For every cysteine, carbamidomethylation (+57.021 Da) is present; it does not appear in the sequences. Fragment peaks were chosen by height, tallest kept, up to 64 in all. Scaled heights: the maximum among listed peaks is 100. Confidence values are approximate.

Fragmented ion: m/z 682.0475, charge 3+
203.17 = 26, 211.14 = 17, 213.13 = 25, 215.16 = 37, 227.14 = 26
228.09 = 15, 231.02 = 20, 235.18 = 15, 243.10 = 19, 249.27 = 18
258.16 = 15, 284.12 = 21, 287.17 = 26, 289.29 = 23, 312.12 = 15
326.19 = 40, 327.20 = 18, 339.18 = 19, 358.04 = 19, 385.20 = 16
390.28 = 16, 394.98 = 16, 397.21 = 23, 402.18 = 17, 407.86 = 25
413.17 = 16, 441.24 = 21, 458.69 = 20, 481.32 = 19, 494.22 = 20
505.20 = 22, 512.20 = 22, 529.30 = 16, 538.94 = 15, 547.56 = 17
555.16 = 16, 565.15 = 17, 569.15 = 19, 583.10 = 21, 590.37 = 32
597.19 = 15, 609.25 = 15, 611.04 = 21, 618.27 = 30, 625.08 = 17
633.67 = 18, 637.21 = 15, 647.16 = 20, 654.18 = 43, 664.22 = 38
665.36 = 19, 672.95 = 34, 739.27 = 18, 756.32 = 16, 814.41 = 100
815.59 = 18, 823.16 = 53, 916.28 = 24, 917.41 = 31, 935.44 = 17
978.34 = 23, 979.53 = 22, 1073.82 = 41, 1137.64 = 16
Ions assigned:
390.28 → y3 +SKR
505.20 → y4 +D
618.27 → y5 +L
814.41 → y7 +PV
407.86 → y7 2+
823.16 → y14 2+
215.16 → b2 +IT
664.22 → b12 2+
935.44 → b17 2+
815.59 → y7 M+1
Sequences that fit: {"ITGQPIFTICVPVLDSKR": "90%"}
Modified residues: only the fixed ones
Elemental formula: C92H154N24O26S
Theoretical neutral mass: 2043.1187 Da
Matched intensity: 24%
Backbone bonds with an ion: 8 of 17
Protein match: Sporulation kinase D (kinD, O31671)
Residues: 153-170
Organism: Bacillus subtilis
Neutral mass: 2043.121 Da

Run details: The analysed material came from Bacillus subtilis subsp. subtilis NCIB 3610 = ATCC 6051 = DSM 10. Conditions of this sample: strain: NCIB 3610; material: pellicle biofilm cells; time: 28 h. The digesting enzyme was trypsin. Ions fragmented via HCD. Fragment masses are of low resolution, good to about 0.5 m/z.